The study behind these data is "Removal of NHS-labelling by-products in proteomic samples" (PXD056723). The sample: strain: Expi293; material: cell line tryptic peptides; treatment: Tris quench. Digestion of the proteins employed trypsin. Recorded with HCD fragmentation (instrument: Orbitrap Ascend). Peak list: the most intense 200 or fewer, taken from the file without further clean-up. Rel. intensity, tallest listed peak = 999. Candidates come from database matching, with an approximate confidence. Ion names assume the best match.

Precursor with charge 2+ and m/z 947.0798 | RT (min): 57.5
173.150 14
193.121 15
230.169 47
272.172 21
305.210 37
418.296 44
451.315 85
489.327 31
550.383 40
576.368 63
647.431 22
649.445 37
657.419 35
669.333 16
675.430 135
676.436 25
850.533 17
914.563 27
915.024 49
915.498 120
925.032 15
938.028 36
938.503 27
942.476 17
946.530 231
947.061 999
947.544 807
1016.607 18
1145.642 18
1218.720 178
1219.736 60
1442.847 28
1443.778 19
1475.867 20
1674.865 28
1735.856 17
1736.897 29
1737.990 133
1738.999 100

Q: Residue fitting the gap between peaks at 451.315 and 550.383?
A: For a gap of 99.068, the match is valine (V), with residue mass 99.068.

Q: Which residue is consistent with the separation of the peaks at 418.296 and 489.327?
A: The separation is 71.031, consistent with alanine (A) at residue mass 71.037.

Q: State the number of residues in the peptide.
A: The peptide is 13 residues long.

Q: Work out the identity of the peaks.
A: 451.315 = y1 +K(tmtpro); 550.383 = y2 +V; 649.445 = y3 +V; 1218.720 = y9; 1475.867 = y12 +ASV; 418.296 = b1 +(tmtpro)-L; 489.327 = b2 +A; 576.368 = b3 +S; 675.430 = b4 +V; 1145.642 = b9; 1442.847 = b12 +VVV; 657.419 = b4-H2O; 305.210 = tag ion; 676.436 = b4 iso1

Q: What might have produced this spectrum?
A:
#1 (tmtpro)-LASVPGSQTVVVK(tmtpro) 0.99

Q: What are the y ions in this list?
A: y1, y2, y3, y9 and y12.

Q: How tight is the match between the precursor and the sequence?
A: Since the calculated m/z is 947.0869, the error works out to -7.5 ppm.

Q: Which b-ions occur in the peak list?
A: b1, b2, b3, b4, b9 and b12.

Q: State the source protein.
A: Podocalyxin (PODXL, O00592, Homo sapiens), residues 399 to 411.